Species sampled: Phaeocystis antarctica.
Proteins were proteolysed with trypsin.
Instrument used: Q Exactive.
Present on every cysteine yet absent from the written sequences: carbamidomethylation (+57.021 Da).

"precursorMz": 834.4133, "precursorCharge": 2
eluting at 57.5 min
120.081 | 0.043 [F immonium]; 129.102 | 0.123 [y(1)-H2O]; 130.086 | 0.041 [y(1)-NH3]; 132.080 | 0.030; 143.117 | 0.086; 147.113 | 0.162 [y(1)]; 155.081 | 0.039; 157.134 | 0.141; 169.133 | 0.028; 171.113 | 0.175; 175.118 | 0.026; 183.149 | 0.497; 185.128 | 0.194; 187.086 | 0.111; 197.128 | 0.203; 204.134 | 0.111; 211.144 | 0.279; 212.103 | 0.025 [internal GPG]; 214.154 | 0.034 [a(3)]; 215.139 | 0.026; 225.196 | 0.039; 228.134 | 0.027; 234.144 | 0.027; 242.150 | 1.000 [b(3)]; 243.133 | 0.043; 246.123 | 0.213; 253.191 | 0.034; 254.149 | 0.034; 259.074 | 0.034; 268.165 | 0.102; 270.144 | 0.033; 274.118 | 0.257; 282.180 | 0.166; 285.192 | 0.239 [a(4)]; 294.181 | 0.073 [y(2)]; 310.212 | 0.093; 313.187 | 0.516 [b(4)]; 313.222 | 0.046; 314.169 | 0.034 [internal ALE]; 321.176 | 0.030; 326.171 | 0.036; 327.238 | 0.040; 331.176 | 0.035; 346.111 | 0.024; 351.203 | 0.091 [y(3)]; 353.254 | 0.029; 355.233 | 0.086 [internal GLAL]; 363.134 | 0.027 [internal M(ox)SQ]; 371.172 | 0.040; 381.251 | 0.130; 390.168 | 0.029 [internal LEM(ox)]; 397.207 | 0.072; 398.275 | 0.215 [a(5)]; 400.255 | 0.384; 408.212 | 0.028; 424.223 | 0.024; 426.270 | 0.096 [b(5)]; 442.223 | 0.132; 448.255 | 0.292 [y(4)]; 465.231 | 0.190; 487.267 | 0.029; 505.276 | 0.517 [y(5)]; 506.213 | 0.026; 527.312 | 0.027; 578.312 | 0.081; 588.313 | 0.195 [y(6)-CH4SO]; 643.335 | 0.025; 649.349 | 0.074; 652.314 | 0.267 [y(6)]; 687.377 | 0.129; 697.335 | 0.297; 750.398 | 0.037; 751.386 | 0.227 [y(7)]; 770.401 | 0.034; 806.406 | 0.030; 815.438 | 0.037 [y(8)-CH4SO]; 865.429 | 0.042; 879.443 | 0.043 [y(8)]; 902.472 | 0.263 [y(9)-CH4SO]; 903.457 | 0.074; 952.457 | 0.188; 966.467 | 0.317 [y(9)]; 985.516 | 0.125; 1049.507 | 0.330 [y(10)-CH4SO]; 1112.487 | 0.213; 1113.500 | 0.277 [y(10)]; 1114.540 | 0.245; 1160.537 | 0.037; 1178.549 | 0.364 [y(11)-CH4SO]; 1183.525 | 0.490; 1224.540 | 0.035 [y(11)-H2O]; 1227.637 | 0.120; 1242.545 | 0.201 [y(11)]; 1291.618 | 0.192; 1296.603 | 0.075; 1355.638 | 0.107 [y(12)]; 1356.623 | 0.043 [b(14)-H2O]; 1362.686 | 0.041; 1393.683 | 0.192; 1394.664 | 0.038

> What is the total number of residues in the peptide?
It has 16 residues.

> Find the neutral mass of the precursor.
Taking the proton mass 1.00728 off the m/z and then multiplying by 2 gives 1666.812 Da.

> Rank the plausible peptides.
AGLALEM(ox)SQVM(ox)GPGFK
Estimated confidence: 99%

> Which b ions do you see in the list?
b3, b4 and b5.

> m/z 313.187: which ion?
The ion b(4) gives the peak at m/z 313.187; it corresponds to the first 4 residues (AGLA), charge 1+.

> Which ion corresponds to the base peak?
The ion observed at m/z 242.150 is b(3). It represents the first 3 residues (AGL), charge 1+.